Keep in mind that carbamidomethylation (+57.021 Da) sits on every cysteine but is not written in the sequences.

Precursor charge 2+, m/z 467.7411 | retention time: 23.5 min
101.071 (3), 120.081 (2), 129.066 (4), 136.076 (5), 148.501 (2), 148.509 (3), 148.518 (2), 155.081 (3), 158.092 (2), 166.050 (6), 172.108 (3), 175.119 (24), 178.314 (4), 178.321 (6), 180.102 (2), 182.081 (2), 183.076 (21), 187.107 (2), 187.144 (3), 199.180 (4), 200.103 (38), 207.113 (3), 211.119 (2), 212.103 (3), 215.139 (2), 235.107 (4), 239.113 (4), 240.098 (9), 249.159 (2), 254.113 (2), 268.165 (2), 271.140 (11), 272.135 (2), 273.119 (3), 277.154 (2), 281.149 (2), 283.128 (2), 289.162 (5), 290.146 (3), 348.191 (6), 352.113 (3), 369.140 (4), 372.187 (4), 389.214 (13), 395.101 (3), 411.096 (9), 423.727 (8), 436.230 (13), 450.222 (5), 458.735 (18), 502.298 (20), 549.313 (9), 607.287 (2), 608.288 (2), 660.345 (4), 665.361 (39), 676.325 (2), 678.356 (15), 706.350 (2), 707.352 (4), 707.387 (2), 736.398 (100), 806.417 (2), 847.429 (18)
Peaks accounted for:
m/z 175.119: y1
m/z 289.162: y2
m/z 436.230: y3
m/z 549.313: y4
m/z 678.356: y5
m/z 806.417: y6
m/z 158.092: y1-NH3
m/z 272.135: y2-NH3
m/z 660.345: y5-H2O
m/z 239.113: b2-H2O
m/z 240.098: b2-NH3
m/z 369.140: b3-NH3
m/z 101.071: a1
m/z 458.735: parent-H2O(2+)
m/z 120.081: imm(F)
Peptide matches:
#1 QQELFNR (prob. 99%)
Modifications: none; Bonds covered: 6 of 6; Order taken from the database: none

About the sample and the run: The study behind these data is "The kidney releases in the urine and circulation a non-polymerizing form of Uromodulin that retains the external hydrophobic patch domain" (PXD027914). Sample details: organism: Homo sapiens; method: Orbitrap Fusion Lumos, trypsin digest, EThcD. Enzyme: trypsin. Fragmentation = HCD.